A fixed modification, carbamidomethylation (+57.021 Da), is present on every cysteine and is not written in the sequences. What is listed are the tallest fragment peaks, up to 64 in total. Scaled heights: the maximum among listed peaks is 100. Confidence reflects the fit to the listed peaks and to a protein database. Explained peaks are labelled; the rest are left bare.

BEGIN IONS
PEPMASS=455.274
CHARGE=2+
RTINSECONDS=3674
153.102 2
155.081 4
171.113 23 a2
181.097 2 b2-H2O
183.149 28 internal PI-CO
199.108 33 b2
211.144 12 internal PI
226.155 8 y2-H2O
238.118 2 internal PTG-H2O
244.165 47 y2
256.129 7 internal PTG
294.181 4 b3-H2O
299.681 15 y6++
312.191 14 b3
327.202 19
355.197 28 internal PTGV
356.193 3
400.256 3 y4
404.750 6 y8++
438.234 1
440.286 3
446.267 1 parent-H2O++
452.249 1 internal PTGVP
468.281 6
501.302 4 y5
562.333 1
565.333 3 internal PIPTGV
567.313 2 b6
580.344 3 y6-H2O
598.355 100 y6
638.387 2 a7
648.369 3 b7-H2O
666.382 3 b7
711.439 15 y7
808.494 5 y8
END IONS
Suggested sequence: TPIPTGVPK
Chance of being right: 0.99
Mods: none; Molecular formula: C42H72N10O12; Monoisotopic mass: 908.5331 Da; Explained intensity: 90%; Bond coverage: 7 of 8; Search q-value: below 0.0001; Observed mass: 908.533 Da; Residues whose order the peaks leave open: P8-K9

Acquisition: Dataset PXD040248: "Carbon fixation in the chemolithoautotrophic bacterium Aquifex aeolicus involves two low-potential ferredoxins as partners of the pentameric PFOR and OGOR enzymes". The sample was prepared from Aquifex aeolicus. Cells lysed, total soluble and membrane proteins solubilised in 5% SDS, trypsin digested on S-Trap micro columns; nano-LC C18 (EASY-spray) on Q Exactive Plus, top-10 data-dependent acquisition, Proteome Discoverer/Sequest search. Experimental condition: strain: VF5; material: cells; medium: SME mineral medium with thiosulfate under H2/CO2; time: late exponential phase; extract: total protein extract (5% SDS), S-Trap digestion. The digesting enzyme was trypsin. The fragments were produced by HCD.